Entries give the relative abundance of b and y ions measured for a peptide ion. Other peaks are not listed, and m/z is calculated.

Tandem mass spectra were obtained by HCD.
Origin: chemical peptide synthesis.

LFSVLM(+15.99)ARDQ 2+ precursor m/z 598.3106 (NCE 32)
147.076 5 y1
261.160 38 b2
262.103 3 y2
348.192 21 b3
375.184 10 y6^2+
418.204 9 y3
424.718 2 y7^2+
447.260 2 b4
468.234 1 y8^2+
489.242 25 y4
541.769 3 y9^2+
636.277 44 y5
749.361 72 y6
848.429 24 y7
934.518 1 b8
935.461 100 y8
1082.530 11 y9

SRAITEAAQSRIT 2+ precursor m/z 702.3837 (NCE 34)
120.066 22 y1
244.140 22 b2
586.313 100 b11^2+
642.855 22 b12^2+
658.352 22 b6
729.389 22 b7
746.416 22 y7
800.426 22 b8
875.458 11 y8
928.485 11 b9
976.506 33 y9
1160.627 22 y11

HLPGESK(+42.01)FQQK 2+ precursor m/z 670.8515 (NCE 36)
147.113 6 y1
251.150 100 b2
275.171 5 y2
403.230 5 y3
534.267 1 b5
545.780 5 y9^2+
550.298 15 y4
720.404 4 y5
791.405 3 b7
807.436 8 y6
936.479 3 y7
993.500 9 y8
1090.553 63 y9

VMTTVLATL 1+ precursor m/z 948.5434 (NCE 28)
231.116 29 b2
233.150 20 y2
304.187 8 y3
332.164 24 b3
417.271 14 y4
433.212 89 b4
532.280 100 b5
645.364 44 b6
716.401 38 b7
817.449 15 b8

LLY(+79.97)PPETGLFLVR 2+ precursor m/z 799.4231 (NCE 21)
175.119 3 y1
227.175 10 b2
274.187 2 y2
387.271 2 y3
470.205 100 b3
516.298 2 y9^2+
534.340 3 y4
564.824 80 y10^2+
567.258 2 b4
664.311 1 b5
686.339 50 y11^2+
704.445 5 y6
742.881 5 y12^2+
793.353 4 b6
805.493 5 y7
894.401 2 b7
1031.588 7 y9
1064.506 2 b9
1128.641 93 y10
1211.575 2 b10
1371.671 10 y11
1423.727 2 b12

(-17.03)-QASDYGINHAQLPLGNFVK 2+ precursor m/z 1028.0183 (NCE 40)
147.113 65 y1
183.076 13 b2
246.181 48 y2
270.108 17 b3
385.135 100 b4
393.250 28 y3
507.293 12 y4
548.199 45 b5
564.314 52 y5
605.220 96 b6
641.297 6 b12^2+
677.398 17 y6
718.304 18 b7
774.451 76 y7
887.535 14 y8
969.406 61 b9
1015.594 5 y9
1040.443 55 b10
1086.631 8 y10
1168.502 96 b11
1281.586 50 b12
1662.787 6 b16

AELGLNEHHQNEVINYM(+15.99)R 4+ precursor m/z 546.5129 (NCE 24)
175.119 4 y1
201.087 55 b2
243.112 4 y3^2+
300.134 7 y4^2+
314.171 5 b3
322.154 7 y2
356.676 9 y5^2+
371.193 2 b4
406.210 2 y6^2+
458.213 23 b12^3+
485.218 24 y3
486.230 7 y11^3+
501.244 2 b9^2+
599.261 81 y4
604.953 3 y14^3+
623.960 27 y15^3+
661.655 83 y16^3+
686.816 93 b12^2+
704.669 9 y17^3+
712.345 42 y5
728.841 4 y11^2+
736.350 100 b13^2+
792.892 12 b14^2+
811.413 7 y6
849.913 8 b15^2+
935.437 2 y15^2+
940.456 2 y7
1054.499 2 y8

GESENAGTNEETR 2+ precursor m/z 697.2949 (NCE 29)
175.119 3 y1
187.071 15 b2
274.103 9 b3
276.167 11 y2
403.146 2 b4
405.209 11 y3
534.252 7 y4
588.226 8 b6
648.295 17 y5
749.342 17 y6
806.364 100 y7
877.401 42 y8
991.444 42 y9
1120.487 8 y10
1207.519 11 y11

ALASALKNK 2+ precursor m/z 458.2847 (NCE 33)
147.113 22 y1
185.128 72 b2
256.166 11 b3
261.156 18 y2
330.706 9 y6^2+
343.198 10 b4
366.224 20 y7^2+
389.251 18 y3
422.766 17 y8^2+
502.335 17 y4
573.372 16 y5
660.404 48 y6
731.441 100 y7